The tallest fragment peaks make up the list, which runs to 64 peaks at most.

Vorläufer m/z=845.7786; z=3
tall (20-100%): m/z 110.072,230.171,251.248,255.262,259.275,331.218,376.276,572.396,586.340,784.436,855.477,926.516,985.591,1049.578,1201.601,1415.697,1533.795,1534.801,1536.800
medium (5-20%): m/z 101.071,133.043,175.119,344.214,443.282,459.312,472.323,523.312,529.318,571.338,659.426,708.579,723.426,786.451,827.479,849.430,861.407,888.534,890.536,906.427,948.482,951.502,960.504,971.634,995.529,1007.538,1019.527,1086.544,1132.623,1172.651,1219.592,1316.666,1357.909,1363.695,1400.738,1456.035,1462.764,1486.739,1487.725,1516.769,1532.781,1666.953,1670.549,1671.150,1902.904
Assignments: y1+ +K(tmt) at 376.276, y2+ +M(ox) at 523.312, y4+ +SL at 723.426, y7+ +PTQ at 1049.578, b1+ +(tmt)-T at 331.218, b3+ +PT at 529.318, b4+ +G at 586.340, b6+ +PT at 784.436, b7+ +A at 855.477, b8+ +A at 926.516, b9+ +C(cam) at 1086.544, b12+ +TLD at 1415.697, b13+ +A at 1486.739, y2-CH4SO+ at 459.312, y3-CH4SO+ at 572.396, y4-CH4SO+ at 659.426, y6-CH4SO+ at 888.534, y7-CH4SO+ at 985.591, a7+ at 827.479, immonium Q at 101.071, immonium C(cam) at 133.043, whole tag at 230.171
Hits:
1) (tmt)-TPTGPTAAC(cam)TLDAPTQSLM(ox)K(tmt) (prob. 99%)
Elemental formula: C102[13C]8H185N25[15N]2O36S2; Calculated monoisotopic mass: 2534.3126 Da; Error: +0.5 ppm; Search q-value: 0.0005; From protein: Poly [ADP-ribose] polymerase (MGAL_10B072802, A0A8B6CNC1); Protein positions: 169-188; Taxon: Mytilus galloprovincialis; Precursor neutral mass: 2534.314 Da; Stretches of unproven order: P2-T3, P5-T6, T10-D12, P14-Q16, S17-L18

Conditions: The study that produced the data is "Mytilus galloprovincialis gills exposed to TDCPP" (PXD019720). Material from Mytilus galloprovincialis was analysed. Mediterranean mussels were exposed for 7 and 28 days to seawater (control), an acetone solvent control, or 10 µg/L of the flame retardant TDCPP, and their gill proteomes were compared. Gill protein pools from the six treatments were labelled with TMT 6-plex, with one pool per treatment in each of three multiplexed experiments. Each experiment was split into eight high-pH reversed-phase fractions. The sample: run type: fraction series; material: gills; mixed conditions: control, solvent control (acetone) and TDCPP 10 µg/L at 7 and 28 days; extract: high pH reversed-phase peptide fraction; fraction: fraction 5. Protein cleavage by trypsin. The data come from LTQ Orbitrap Elite.